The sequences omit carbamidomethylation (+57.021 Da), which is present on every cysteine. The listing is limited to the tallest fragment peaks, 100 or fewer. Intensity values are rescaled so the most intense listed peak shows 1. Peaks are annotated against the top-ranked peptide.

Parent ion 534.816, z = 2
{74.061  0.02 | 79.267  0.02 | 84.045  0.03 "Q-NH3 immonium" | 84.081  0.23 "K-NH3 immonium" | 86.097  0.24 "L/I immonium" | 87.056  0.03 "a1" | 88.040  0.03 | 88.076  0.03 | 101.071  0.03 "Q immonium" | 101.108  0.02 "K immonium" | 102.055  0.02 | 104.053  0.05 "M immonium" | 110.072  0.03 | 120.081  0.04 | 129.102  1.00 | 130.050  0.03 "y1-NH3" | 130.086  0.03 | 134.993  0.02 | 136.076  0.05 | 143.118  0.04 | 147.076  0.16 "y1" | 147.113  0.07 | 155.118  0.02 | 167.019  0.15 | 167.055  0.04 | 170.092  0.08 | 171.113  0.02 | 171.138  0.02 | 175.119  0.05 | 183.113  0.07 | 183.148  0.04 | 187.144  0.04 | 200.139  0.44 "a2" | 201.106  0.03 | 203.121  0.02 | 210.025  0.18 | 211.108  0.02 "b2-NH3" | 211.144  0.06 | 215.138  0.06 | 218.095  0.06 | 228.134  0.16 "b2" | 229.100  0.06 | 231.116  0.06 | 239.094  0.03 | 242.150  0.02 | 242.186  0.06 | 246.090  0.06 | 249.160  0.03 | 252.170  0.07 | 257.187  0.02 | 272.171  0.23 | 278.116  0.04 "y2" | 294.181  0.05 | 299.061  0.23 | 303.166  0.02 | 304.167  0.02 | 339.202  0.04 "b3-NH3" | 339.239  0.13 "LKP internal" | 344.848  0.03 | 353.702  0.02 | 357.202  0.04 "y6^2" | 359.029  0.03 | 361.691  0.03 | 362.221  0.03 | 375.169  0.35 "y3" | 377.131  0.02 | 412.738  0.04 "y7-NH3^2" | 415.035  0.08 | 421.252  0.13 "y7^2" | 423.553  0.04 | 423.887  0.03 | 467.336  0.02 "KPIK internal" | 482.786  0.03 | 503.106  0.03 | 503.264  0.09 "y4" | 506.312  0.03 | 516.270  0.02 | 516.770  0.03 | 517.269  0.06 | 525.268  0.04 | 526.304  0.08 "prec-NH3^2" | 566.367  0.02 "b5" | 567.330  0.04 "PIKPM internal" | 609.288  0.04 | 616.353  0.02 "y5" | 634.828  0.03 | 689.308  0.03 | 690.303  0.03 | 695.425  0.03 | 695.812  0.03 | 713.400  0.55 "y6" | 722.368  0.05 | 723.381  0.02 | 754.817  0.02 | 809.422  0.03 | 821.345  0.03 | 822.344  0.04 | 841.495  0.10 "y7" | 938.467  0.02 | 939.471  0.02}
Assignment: NLKPIKPMQ
How sure: 99%
PTMs: none
Elemental formula: C48H85N13O12S
Calculated mass: 1067.6161 Da
Share of listed intensity explained: 42%
Peptide ends: one end was not made by the enzyme
Order taken from the database: N1-L2

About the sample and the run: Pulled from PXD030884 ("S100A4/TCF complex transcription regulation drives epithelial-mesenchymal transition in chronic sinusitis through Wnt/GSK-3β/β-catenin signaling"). The sample is from Homo sapiens. Conditions of this sample: material: nasal mucosa tissue; clinical group: chronic rhinosinusitis. Proteins were digested with trypsin. MS2 spectra: HCD, acquired on Q Exactive HF.